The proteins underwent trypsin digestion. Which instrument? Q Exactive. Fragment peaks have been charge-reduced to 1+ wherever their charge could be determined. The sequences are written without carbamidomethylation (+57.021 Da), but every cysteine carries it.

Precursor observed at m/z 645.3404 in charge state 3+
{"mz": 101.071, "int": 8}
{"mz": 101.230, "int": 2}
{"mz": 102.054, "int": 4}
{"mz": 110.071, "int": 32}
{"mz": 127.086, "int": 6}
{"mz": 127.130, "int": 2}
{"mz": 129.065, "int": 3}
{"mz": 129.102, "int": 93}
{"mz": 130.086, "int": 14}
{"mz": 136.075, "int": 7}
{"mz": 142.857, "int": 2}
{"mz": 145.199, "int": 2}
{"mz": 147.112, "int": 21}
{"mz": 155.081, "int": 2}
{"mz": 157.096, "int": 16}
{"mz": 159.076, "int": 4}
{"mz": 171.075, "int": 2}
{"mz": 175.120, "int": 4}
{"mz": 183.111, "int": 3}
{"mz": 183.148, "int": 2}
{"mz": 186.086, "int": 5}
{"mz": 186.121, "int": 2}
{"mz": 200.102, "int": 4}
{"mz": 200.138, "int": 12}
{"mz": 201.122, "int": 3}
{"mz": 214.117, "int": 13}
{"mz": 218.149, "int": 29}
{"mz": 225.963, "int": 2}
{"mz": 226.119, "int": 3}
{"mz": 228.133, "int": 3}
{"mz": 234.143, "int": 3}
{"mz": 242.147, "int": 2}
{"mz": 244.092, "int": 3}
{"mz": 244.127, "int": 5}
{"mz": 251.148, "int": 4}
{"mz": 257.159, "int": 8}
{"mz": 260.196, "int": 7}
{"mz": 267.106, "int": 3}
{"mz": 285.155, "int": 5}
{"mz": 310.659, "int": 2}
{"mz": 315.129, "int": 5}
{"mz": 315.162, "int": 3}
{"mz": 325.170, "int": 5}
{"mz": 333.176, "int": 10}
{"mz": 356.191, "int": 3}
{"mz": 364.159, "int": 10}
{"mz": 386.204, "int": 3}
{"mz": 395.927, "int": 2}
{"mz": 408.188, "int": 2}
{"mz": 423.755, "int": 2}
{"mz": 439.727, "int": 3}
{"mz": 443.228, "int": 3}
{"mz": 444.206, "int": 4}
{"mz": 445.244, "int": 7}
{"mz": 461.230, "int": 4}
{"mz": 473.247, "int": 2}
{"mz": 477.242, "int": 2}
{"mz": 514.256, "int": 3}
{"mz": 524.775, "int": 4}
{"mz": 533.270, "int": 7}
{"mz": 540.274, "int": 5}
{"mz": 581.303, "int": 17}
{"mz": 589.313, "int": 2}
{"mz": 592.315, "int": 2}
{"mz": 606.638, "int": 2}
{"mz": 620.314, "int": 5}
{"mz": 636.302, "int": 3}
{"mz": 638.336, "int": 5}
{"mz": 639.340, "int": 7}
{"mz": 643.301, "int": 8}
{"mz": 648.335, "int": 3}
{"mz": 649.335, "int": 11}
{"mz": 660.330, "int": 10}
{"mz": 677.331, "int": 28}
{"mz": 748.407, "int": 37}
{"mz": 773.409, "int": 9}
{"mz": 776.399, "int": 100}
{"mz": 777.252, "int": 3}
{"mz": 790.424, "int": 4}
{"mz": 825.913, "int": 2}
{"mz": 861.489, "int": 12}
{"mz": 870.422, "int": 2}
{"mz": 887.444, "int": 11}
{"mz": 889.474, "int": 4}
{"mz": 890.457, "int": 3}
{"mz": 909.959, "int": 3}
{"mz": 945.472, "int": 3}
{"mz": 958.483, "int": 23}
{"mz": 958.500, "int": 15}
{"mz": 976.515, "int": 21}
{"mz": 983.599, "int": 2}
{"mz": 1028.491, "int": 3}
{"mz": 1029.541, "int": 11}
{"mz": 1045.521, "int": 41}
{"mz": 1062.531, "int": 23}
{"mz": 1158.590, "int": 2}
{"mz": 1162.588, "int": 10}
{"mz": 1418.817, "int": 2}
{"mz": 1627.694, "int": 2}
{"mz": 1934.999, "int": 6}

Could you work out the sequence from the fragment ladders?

The precursor at m/z 645.3404 with charge 3+ has a neutral mass of 1932.999 Da.

For the y series, read from the C-terminus and start from water plus a proton (19.018):
y1 147.112: +128.094 = K
y2 218.149: +71.037 = A
y3 333.176: +115.027 = D
y4 461.230: +128.054 = Q
y6 660.330: +199.100 = a gap (could be A + Q, in either order)
y7 773.409: +113.079 = L/I
y8 887.444: +114.035 = N
y9 958.500: +71.056 = A
y10 1045.521: +87.021 = S
y11 1158.590: +113.069 = L/I
Mass difference, last y ion to MH+: 775.42 = a stretch of undetermined residues

b ladder from the N-terminus, baseline proton = 1.007:
b ion 157.096: +156.089 = a gap (could be R, or G + V, in either order)
b ion 214.117: +57.021 = G
b ion 285.155: +71.038 = A
b ion 639.340: +354.185 = a stretch of undetermined residues
b ion 776.399: +137.059 = H
b ion 889.474: +113.075 = L/I
b ion 976.515: +87.041 = S

Reading, N- to C-terminus: <gap 156.089>GA<gap 354.185>HLSANL<gap 199.100>QDAK (unresolved stretches are given as masses). I and L are not distinguished.

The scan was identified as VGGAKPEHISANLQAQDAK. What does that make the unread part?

VG weighs 156.090, for the gap of 156.089.
KPE weighs 354.190, for the gap of 354.185.
QA weighs 199.096, for the gap of 199.100.
The peptide's calculated mass is 1933.002 Da.

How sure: 99%
Fragment annotation: 101.07 [imm Q], 102.05 [imm E], 110.07 [imm H], 129.07 [GA internal], 129.10 [a2], 130.09 [y1-NH3], 147.11 [y1], 157.10 [b2], 159.08 [SA internal], 186.09 [AN internal], 186.12 [a3], 200.10 [QA internal], 200.14 [y2-H2O], 201.12 [y2-NH3], 214.12 [b3], 218.15 [y2], 228.13 [NL internal], 242.15 [LQ internal], 244.09 [QD internal], 251.15 [HI internal], 257.16 [a4], 267.11 [EH internal], 285.16 [b4], 315.13 [AQD internal], 315.16 [y3-H2O], 333.18 [y3], 356.19 [NLQ internal], 364.16 [PEH internal], 386.20 [ISAN internal], 443.23 [y4-H2O], 444.21 [y4-NH3], 445.24 [b9(2+)], 461.23 [y4], 477.24 [PEHI internal], 514.26 [y5-H2O], 581.30 [b12(2+)], 639.34 [b7], 643.30 [y6-NH3], 648.34 [y12(2+)], 660.33 [y6], 748.41 [a8], 773.41 [y7], 776.40 [b8], 861.49 [a9], 870.42 [y8-NH3], 887.44 [y8], 889.47 [b9], 958.50 [y9], 976.52 [b10], 1028.49 [y10-NH3], 1029.54 [b11-H2O], 1045.52 [y10], 1158.59 [y11]